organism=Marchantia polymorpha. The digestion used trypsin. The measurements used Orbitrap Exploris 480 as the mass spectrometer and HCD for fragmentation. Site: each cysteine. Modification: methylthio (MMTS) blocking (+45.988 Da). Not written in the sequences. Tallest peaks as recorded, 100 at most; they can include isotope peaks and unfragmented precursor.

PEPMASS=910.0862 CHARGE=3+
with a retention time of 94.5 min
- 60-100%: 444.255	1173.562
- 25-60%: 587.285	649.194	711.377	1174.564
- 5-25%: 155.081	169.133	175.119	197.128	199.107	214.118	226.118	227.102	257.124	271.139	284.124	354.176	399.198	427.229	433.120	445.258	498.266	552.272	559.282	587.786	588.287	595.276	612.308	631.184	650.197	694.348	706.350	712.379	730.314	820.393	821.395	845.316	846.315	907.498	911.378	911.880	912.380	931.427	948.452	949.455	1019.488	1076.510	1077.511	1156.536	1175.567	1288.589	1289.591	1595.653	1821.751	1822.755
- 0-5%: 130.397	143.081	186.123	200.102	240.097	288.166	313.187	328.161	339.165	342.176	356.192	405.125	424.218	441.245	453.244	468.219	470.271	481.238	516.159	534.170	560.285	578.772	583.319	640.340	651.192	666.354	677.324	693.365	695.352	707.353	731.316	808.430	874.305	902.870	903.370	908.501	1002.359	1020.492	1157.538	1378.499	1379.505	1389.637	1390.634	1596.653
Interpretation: AAQQVNVPVPEGCTDPGAQNFDPTAR
Posterior probability: 0.99
Molecular formula: C114H178N34O40S2; Monoisotopic mass: 2727.2381 Da; Error: -0.5 ppm; Share of listed intensity explained: 85%; Bond coverage: 20 of 25; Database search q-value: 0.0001; Protein: Ribulose bisphosphate carboxylase/oxygenase activase, chloroplastic (AXG93_3242s1460, A0A176WIP6); Taxon: Marchantia polymorpha
Peak identities:
143.081  b2+
155.081  internal PG
169.133  internal VP-CO
175.119  y1+
197.128  internal VP
199.107  internal PT
200.102  internal AQ
214.118  y4-NH3++
226.118  internal PGA
227.102  internal PE
257.124  internal QQ
271.139  b3+
284.124  internal PEG
313.187  internal VNV
328.161  internal AQQ
342.176  internal QVN
354.176  internal PGAQ
356.192  internal QQV
399.198  b4+
427.229  y4-NH3+
433.120  internal PEGC
441.245  internal QVNV
444.255  y4+
445.258  y4+ 13C
468.219  internal PGAQN
470.271  a5+
481.238  b5-NH3+
498.266  b5+
534.170  internal PEGCT
559.282  y5+
560.285  y5+ 13C
578.772  y11-NH3++
587.285  y11++
587.786  y11++ 13C
588.287  y11++ 13C2
595.276  b6-NH3+
612.308  b6+
649.194  internal PEGCTD
650.197  internal PEGCTD 13C
693.365  b7-H2O+
694.348  b7-NH3+
695.352  b7-NH3+ 13C
706.350  y6+
707.353  y6+ 13C
711.377  b7+
712.379  b7+ 13C
808.430  b8+
820.393  y7+
821.395  y7+ 13C
902.870  y17-NH3++
903.370  y17-NH3++ 13C
907.498  b9+
908.501  b9+ 13C
931.427  y8-NH3+
948.452  y8+
949.455  y8+ 13C
1019.488  y9+
1020.492  y9+ 13C
1076.510  y10+
1077.511  y10+ 13C
1156.536  y11-NH3+
1157.538  y11-NH3+ 13C
1173.562  y11+
1174.564  y11+ 13C
1175.567  y11+ 13C2
1288.589  y12+
1289.591  y12+ 13C
1389.637  y13+
1390.634  y13+ 13C
1595.653  y15+
1596.653  y15+ 13C
1821.751  y17+
1822.755  y17+ 13C